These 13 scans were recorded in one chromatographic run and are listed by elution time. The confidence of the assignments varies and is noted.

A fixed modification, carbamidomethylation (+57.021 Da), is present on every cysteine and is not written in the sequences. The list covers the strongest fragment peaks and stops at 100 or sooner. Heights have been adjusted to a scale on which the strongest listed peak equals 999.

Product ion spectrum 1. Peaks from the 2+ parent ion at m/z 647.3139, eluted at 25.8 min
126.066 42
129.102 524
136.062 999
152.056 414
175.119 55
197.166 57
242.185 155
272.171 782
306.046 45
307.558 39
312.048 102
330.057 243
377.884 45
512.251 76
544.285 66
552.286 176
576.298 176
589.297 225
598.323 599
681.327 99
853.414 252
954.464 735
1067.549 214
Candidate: KLTATEGPGS(ph)PR
Confidence in the match: 99%
Formula: C51H89N16O21P
Monoisotopic mass: 1292.6126 Da
Intensity explained: 50%
Peak identities:
y2: 272.171
y10-98: 954.464
precursor-98^2+: 598.323
y9-98: 853.414
y11-98: 1067.549
y6-98: 552.286
b2: 242.185
y7-98: 681.327
y1: 175.119

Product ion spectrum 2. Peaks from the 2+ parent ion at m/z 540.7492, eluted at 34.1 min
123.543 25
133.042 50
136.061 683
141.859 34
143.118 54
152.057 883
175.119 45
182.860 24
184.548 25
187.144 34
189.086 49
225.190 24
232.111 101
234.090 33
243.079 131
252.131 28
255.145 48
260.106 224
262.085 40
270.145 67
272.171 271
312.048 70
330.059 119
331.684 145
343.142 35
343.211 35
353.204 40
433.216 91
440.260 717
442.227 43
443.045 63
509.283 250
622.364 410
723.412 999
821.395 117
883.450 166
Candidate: VCTIS(ph)PAPR
Confidence in the match: 99%
Formula: C42H74N13O16PS
Monoisotopic mass: 1079.4835 Da
Intensity explained: 58%
Peak identities:
y7-98: 723.412
y4: 440.260
y6-98: 622.364
y2: 272.171
y5-98: 509.283
b2: 260.106
y8-98: 883.450
y7: 821.395
a2: 232.111
imm. C(cam): 133.042
y2-17: 255.145
y1: 175.119
y8-98^2+: 442.227
internal-CT: 262.085
b3-18: 343.142
y3: 343.211
internal-CT-28: 234.090

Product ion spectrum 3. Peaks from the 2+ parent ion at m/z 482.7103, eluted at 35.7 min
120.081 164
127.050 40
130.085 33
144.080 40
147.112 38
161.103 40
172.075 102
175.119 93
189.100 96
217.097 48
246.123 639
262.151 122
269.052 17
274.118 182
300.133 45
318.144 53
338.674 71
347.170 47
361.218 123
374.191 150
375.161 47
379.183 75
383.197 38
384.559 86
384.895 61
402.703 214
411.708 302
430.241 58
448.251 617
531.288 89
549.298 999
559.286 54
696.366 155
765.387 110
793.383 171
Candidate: TS(ph)FTSVSR
Confidence in the match: 95%
Formula: C37H62N11O17P
Monoisotopic mass: 963.4063 Da
Intensity explained: 51%
Peak identities:
y5: 549.298
y4: 448.251
imm. F: 120.081
y6: 696.366
y3: 361.218
y2: 262.151
y7-98: 765.387
y1: 175.119
y5-18: 531.288
y4-18: 430.241
b3-98: 318.144
y7-98^2+: 383.197
b2: 269.052

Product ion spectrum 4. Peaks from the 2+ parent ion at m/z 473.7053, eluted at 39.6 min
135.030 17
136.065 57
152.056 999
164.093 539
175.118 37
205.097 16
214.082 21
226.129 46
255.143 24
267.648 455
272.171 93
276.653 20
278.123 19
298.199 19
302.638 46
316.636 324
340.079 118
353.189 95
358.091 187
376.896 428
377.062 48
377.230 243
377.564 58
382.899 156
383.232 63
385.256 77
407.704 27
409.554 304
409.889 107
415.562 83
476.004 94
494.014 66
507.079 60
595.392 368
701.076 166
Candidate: SGS(ph)YSLPR
Confidence in the match: 55%
Next best: S(ph)GSYSLPR 20%; SGSYS(ph)LPR 10%; none of these 15%
Peak identities (first sequence):
y2: 272.171
y3: 385.256
y1: 175.118
y2-17: 255.143
b3-98: 214.082

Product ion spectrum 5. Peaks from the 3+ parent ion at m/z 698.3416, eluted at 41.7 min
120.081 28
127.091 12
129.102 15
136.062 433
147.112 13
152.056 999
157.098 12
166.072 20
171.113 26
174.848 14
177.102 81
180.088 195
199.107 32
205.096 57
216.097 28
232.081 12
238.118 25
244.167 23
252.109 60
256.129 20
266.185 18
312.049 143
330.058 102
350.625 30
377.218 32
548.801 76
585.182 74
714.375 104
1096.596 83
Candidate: NHS(ph)PSPPVTPTGAAPSLASPK
Confidence in the match: 65%
Next best: NHSPS(ph)PPVTPTGAAPSLASPK 20%; none of these 15%
Peak identities (first sequence):
y12: 1096.596
y12^2+: 548.801
b5-18: 585.182
b2: 252.109
b6^2+: 350.625
y2: 244.167
y1-18: 129.102
y1: 147.112
y3-18^2+: 157.098

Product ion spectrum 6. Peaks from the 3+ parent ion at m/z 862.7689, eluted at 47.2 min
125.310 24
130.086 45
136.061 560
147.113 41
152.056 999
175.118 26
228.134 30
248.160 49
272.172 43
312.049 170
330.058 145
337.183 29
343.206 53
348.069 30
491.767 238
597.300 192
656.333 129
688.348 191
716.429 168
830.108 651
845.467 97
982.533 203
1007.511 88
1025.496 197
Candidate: SVRPTDSNVS(ph)PAISIHEIGAVGATK
Confidence in the match: 75%
Next best: SVRPTDS(ph)NVSPAISIHEIGAVGATK 10%; none of these 15%
Peak identities (first sequence):
precursor-98^3+: 830.108
y10^2+: 491.767
y10: 982.533
b10-98: 1025.496
b12-98^2+: 597.300
y8: 716.429
b6: 656.333
y9: 845.467
b20-98^2+: 1007.511
b3: 343.206
y2: 248.160
y1-17: 130.086
y1: 147.113
internal-GAV: 228.134

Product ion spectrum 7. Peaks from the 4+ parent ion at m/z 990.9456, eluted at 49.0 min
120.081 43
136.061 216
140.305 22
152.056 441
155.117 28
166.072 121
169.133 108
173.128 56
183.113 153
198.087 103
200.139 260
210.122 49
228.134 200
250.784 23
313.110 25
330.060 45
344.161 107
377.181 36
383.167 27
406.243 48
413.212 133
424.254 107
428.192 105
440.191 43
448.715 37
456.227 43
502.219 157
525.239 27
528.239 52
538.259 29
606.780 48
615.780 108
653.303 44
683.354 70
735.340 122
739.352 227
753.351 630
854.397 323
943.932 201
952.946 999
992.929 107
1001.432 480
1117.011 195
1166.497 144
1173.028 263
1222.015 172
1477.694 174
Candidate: QVPVMQGTGM(ox)QGASIQGGSQPGGFS(ph)PGQNQVTPQDHEK
Confidence in the match: 90%
Formula: C161H255N50O61PS2
Monoisotopic mass: 3959.7568 Da
Intensity explained: 56%
Peak identities:
y18-98^2+: 952.946
y6: 753.351
y7: 854.397
a2: 200.139
y13^2+: 739.352
b2: 228.134
y13: 1477.694
y23-17^2+: 1222.015
y22^2+: 1166.497
y3: 413.212
y6-18: 735.340
y18-18^2+: 992.929
b4: 424.254
b6: 683.354
y4: 528.239
b2-18: 210.122
b4-18: 406.243
y11-18^2+: 653.303
internal-PVMQ: 456.227
imm. F: 120.081
y6^2+: 377.181
internal-PGQNQ: 525.239

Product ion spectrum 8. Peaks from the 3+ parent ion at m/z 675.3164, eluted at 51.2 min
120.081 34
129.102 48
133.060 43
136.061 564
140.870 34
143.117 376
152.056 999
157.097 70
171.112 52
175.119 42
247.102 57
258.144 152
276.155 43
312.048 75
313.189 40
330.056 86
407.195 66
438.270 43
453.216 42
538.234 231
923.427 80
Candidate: GIS(ph)LSHQNLAQSAVMMEK
Confidence in the match: 50%
Next best: GISLSHQNLAQS(ph)AVMMEK 20%; GISLS(ph)HQNLAQSAVMMEK 20%
Peak identities (first sequence):
a2: 143.117
y2-18: 258.144
y8: 923.427
y3: 407.195
b2: 171.112
y1-18: 129.102
y2: 276.155
y8-18^2+: 453.216
internal-LAQ: 313.189

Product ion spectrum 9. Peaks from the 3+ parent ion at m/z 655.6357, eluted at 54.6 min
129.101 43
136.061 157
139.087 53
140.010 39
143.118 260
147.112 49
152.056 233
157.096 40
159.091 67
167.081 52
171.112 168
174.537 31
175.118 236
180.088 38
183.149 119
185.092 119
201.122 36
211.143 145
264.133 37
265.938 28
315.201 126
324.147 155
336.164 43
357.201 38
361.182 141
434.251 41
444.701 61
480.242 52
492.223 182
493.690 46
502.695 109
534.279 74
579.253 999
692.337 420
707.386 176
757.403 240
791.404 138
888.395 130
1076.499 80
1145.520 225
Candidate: VAPLWHSS(ph)SEVISMADR
Confidence in the match: 40%
Next best: VAPLWHSSS(ph)EVISMADR 35%; VAPLWHS(ph)SSEVISMADR 10%
Peak identities (first sequence):
y5: 579.253
y6: 692.337
a2: 143.118
y1: 175.118
y4: 492.223
b2: 171.112
internal-WH: 324.147
internal-PL: 211.143
y3: 361.182
y7: 791.404
internal-PL-28: 183.149
internal-PLWH: 534.279
imm. W: 159.091
internal-IS: 201.122

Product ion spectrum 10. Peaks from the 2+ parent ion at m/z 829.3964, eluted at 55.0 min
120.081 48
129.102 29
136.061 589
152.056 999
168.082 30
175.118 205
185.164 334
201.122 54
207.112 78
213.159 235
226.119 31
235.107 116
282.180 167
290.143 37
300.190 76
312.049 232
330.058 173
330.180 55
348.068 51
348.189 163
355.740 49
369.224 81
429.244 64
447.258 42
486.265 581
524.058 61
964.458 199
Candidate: VISFIENTST(ph)PVDR
Confidence in the match: 40%
Next best: VISFIENT(ph)STPVDR 25%; VISFIENTS(ph)TPVDR 20%
Peak identities (first sequence):
y4: 486.265
a2: 185.164
b2: 213.159
y1: 175.118
b3-18: 282.180
internal-ISF: 348.189
b3: 300.190
b4-18: 429.244
internal-ISF-18: 330.180
imm. F: 120.081
b4: 447.258
y2: 290.143

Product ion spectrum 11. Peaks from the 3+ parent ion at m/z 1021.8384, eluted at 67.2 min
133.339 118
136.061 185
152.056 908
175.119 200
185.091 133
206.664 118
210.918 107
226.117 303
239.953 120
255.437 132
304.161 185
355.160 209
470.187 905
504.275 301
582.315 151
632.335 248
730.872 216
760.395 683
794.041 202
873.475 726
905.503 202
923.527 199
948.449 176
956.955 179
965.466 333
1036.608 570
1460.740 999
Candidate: LVSSAVS(ph)PSIIPQEDPSQQFLQQSLER
Confidence in the match: 45%
Next best: LVSS(ph)AVSPSIIPQEDPSQQFLQQSLER 20%; LVS(ph)SAVSPSIIPQEDPSQQFLQQSLER 15%; LVSSAVSPS(ph)IIPQEDPSQQFLQQSLER 5%
Peak identities (first sequence):
y12: 1460.740
internal-PQED: 470.187
y7: 873.475
y6: 760.395
b11-98: 1036.608
y16^2+: 965.466
internal-PQ: 226.117
y4: 504.275
y5: 632.335
y12^2+: 730.872
internal-PQE: 355.160
y1: 175.119
b10-98: 923.527
y2: 304.161
y16-17^2+: 956.955
internal-PS: 185.091

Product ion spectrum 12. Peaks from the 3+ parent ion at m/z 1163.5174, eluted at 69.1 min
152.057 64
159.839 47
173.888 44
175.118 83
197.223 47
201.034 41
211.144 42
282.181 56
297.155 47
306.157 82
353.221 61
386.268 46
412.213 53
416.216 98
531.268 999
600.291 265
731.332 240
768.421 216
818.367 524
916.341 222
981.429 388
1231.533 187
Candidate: VSQTPIAAGTGPNFSLSDLESSSYYSMS(ph)PGAMR
Confidence in the match: 90%
Formula: C146H227N38O55PS2
Monoisotopic mass: 3487.5313 Da
Intensity explained: 85%
Peak identities:
y5: 531.268
y8-98: 818.367
y9-98: 981.429
y6-98: 600.291
y7-98: 731.332
y8: 916.341
b8: 768.421
b4: 416.216
y1: 175.118
y2: 306.157
internal-PIA: 282.181
b3-18: 297.155
internal-PI: 211.144

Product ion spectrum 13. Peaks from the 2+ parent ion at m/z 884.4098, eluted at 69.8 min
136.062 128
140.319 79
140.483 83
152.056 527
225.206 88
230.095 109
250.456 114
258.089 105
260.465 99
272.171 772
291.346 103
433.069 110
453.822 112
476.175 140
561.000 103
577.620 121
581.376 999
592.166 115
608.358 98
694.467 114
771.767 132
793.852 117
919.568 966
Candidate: (pyro)-QTS(ph)PDPCPQLPLVPR
Confidence in the match: 70%
Next best: (pyro)-QT(ph)SPDPCPQLPLVPR 15%
Peak identities (first sequence):
y5: 581.376
y8: 919.568
y2: 272.171
b5: 592.166
y6: 694.467
internal-PC-28: 230.095
internal-PC: 258.089

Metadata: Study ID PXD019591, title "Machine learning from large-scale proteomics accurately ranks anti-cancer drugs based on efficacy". The biological material was derived from Homo sapiens. Enzymatic digestion was performed using trypsin. Acquisition was done on Q Exactive Plus.